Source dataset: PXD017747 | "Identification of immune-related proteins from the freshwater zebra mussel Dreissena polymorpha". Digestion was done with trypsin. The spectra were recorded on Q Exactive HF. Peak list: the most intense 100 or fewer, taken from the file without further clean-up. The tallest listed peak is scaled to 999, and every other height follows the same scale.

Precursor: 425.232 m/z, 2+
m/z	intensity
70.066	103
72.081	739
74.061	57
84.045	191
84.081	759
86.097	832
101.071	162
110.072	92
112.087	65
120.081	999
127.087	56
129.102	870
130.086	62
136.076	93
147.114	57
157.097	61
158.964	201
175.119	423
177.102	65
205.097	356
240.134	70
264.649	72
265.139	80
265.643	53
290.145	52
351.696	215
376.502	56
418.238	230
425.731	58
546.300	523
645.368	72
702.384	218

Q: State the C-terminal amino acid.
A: Arginine [R].

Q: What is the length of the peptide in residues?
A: A total of 7 residues.

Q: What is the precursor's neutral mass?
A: 848.449 Da, where the mass equals 2 times (m/z − 1.00728).

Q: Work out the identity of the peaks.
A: 175.119 y1, 290.145 y2, 418.238 y3, 546.300 y4, 645.368 y5, 702.384 y6, 351.696 y6^2, 205.097 b2, 264.649 y4-H2O^2, 265.139 y4-NH3^2, 177.102 a2, 129.102 int. GV-CO, 157.097 int. GV, 72.081 V immonium, 84.045 Q-NH3 immonium, 84.081 K-NH3 immonium, 101.071 Q immonium, 112.087 R-NH3 immonium, 120.081 F immonium, 265.643 y4-NH3^2 13C

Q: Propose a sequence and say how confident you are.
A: FGVQKDR
Estimated probability: 99%

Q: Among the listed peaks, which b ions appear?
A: b2.

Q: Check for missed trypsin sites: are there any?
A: Uncut after K5; total 1.

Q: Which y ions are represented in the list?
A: y1, y2, y3, y4, y5 and y6.